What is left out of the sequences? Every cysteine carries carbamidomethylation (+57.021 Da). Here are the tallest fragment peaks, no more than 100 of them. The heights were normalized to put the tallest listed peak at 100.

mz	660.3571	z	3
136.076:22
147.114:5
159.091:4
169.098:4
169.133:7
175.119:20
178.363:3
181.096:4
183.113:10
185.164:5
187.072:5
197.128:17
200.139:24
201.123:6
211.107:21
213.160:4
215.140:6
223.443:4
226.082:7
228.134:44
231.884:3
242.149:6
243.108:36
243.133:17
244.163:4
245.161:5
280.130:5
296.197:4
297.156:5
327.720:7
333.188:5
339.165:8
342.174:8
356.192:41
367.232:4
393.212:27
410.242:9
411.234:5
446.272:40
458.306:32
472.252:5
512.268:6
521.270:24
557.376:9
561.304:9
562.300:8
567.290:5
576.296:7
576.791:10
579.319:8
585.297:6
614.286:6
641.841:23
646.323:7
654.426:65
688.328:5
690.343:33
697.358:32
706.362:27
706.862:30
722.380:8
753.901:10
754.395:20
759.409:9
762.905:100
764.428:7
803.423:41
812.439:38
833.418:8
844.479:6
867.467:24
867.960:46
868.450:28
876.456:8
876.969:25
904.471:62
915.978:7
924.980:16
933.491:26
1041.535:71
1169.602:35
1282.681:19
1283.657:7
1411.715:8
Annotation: 175.119 (y1) | 333.188 (y3) | 446.272 (y4) | 561.304 (y5) | 690.343 (y6) | 803.423 (y7) | 904.471 (y8) | 1041.535 (y9) | 521.270 (y9++) | 1169.602 (y10) | 585.297 (y10++) | 1282.681 (y11) | 641.841 (y11++) | 1411.715 (y12) | 706.362 (y12++) | 762.905 (y13++) | 812.439 (y14++) | 933.491 (y16++) | 228.134 (b2) | 356.192 (b3) | 867.467 (b15++) | 393.212 (y7-H2O++) | 512.268 (y9-H2O++) | 576.296 (y10-H2O++) | 576.791 (y10-NH3++) | 697.358 (y12-H2O++) | 753.901 (y13-H2O++) | 754.395 (y13-NH3++) | 867.960 (y15-NH3++) | 924.980 (y16-NH3++) | 211.107 (b2-NH3) | 339.165 (b3-NH3) | 200.139 (a2) | 183.113 (internal-LS-H2O) | 185.164 (internal-VL-CO) | 197.128 (internal-TL-H2O) | 201.123 (internal-LS) | 213.160 (internal-VL) | 215.140 (internal-TL) | 242.149 (internal-LQ) | 243.108 (internal-NQ) | 243.133 (internal-LE) | 342.174 (internal-NQV) | 706.862 (y12++ isotope)
Proposed peptide: INQVLELQHTLEDLSAR
Posterior probability: 99%
Next best: n/a
Modified residues: none
Calculated monoisotopic mass: 1978.0484 Da
Error: +0.6 ppm
Intensity explained: 74%
Organism: Homo sapiens
Order not shown by the fragments: none

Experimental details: Sample species: Homo sapiens. Conditions of this sample: run type: fraction series; strain: Hep3B; material: cells; health: hepatocellular carcinoma; method: Q Exactive, data-dependent LC-MS/MS; fraction: fraction 10. The fragmentation method was HCD.